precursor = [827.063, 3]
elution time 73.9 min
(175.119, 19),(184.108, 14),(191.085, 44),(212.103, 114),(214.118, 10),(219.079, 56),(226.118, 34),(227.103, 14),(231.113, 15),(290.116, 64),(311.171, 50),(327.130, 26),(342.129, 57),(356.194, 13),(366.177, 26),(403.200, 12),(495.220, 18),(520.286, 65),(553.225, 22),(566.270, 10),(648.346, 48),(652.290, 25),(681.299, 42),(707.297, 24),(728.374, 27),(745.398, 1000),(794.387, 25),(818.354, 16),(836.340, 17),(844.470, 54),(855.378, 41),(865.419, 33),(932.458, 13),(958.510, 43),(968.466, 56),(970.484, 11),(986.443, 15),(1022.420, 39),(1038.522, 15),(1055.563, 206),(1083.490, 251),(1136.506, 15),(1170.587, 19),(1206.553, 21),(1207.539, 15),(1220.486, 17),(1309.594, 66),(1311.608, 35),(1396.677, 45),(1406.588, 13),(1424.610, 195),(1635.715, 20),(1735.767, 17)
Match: SMALWEHLDPEDPNVPQFPTR [high]
PTMs: none
Molecular formula: C111H163N29O34S
Calculated mass: 2478.1638 Da
Share of listed intensity explained: 88%
Bonds covered: 14 of 20
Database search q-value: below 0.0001
Protein: TPR domain-containing protein (SMACR_04246, A0A8S8ZM66)
Protein's organism: Sordaria macrospora
Measured neutral mass: 2478.167 Da
Order not shown by the fragments: S1-M2, W5-H7, P10-E11, F18-T20
Labelled peaks: 175.12 y1, 520.29 y4, 648.35 y5, 745.40 y6, 844.47 y7, 958.51 y8, 1055.56 y9, 1170.59 y10, 1396.68 y12, 219.08 b2, 290.12 b3, 403.20 b4, 855.38 b7, 968.47 b8, 1083.49 b9, 1309.59 b11, 1424.61 b12, 1635.72 b14, 818.35 b14++, 356.19 y3-NH3, 728.37 y6-NH3, 1406.59 b12-H2O, 191.09 a2, 184.11 int PN-CO, 212.10 int PN, 214.12 int NV, 226.12 int PQ, 227.10 int PE, 311.17 int PNV, 327.13 int DPN, 342.13 int DPE, 366.18 int HLD, 495.22 int EHLD, 553.23 int PEDPN, 566.27 int LWEH, 652.29 int PEDPNV

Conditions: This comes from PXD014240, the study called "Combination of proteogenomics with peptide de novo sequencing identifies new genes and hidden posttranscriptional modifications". Taxon: Sordaria macrospora. Experimental condition: strain: R19027 (wild type); genotype: wild type; genome: PRJNA391581; material: mycelium; time: 7 days; medium: BMM liquid medium; method: trypsin digestion, pH 8. Peptides were generated by digestion with trypsin.